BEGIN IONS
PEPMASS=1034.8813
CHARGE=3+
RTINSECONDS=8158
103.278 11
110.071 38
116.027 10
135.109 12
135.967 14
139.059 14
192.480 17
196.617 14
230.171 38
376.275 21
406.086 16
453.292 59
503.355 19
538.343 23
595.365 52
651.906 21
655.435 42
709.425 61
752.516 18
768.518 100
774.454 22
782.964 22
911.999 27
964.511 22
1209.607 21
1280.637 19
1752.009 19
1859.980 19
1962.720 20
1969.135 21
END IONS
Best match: [+229.1629]-VVAGVLHLGNIDFEEAGSTSGGC[+57.0215]NLK[+229.1629]
Certainty: highly likely, 90%
Other possibilities: none
Calculated monoisotopic mass: 3101.6221 Da
Protein match: Unconventional myosin-VI (MYO6, A0ABI7XDY8)
Organism: Felis catus
Order taken from the database: V1-V5, L8-G9, G17-T19, S20-L25
Assignments:
mz,ion
110.071,imm. H
230.171,cleaved tag
376.275,y(1)+
453.292,b(7)++
538.343,b(9)++
595.365,b(10)++
651.906,b(11)++
655.435,b(5)+
709.425,b(12)++
768.518,b(6)+
774.454,b(13)-NH3++
782.964,b(13)++
911.999,b(15)++
964.511,y(7)+
1209.607,y(10)+
1280.637,y(11)+

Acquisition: The biological material was derived from Felis catus. The study profiles metabolic reprogramming in the kidneys of domestic cats with spontaneous chronic kidney disease, comparing healthy controls, early-stage (IRIS 1/2) and late-stage (IRIS 3/4) CKD. Renal cortex and medulla proteomes were measured with TMT 6-plex multiplexing, with pooled reference channels in every set, alongside serum metabolomics and tissue RNA-seq. The sample: material: kidney medulla. The proteins were cleaved with trypsin. Recorded on Orbitrap Fusion Lumos.